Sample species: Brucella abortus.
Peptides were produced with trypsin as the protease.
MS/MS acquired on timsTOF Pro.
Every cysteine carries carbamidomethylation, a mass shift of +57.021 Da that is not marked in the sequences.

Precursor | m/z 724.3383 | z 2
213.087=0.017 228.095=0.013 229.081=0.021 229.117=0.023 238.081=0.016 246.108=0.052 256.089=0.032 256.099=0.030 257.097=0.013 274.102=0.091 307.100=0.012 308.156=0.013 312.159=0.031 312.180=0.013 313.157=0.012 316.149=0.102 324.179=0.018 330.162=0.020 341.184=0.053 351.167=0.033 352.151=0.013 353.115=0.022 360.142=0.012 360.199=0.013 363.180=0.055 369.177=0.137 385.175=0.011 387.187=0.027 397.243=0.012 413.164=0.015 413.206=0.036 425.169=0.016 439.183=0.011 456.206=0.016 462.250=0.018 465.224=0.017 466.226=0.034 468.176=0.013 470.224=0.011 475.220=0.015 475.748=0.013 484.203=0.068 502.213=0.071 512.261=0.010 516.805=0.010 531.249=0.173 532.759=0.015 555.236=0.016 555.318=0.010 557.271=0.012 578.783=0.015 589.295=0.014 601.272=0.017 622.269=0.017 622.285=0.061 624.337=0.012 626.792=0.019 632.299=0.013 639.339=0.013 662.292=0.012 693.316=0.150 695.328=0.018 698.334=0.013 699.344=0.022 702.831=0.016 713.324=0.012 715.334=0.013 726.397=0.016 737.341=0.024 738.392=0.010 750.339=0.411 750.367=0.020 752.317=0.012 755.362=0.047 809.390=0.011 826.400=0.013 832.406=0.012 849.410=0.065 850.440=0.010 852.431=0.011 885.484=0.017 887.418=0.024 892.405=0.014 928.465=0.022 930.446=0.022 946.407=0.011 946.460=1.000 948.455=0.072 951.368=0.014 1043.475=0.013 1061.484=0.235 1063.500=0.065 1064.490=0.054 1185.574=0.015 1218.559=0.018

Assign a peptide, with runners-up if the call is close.
DASIDPVGACVGMR
Chance of being right: 0.99
Other possibilities: -

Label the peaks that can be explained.
int DP 213.087, int ID 229.117, a3 246.108, b3-H2O 256.089, b3 274.102, int SID 316.149, y3 363.180, b4-H2O 369.177, b4 387.187, int SIDP 413.206, y4 462.250, y9-NH3++ 465.224, b5-H2O 484.203, b5 502.213, y10++ 531.249, y11-H2O++ 578.783, y5 622.285, y6 693.316, b7 698.334, parent-H2O++ 715.334, b8-H2O 737.341, y7 750.339, b8 755.362, b9 826.400, y8 849.410, y9 946.460, y10-H2O 1043.475, y10 1061.484

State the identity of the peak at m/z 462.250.
It is y4 at m/z 462.250: the last 4 residues (VGMR), charge 1+.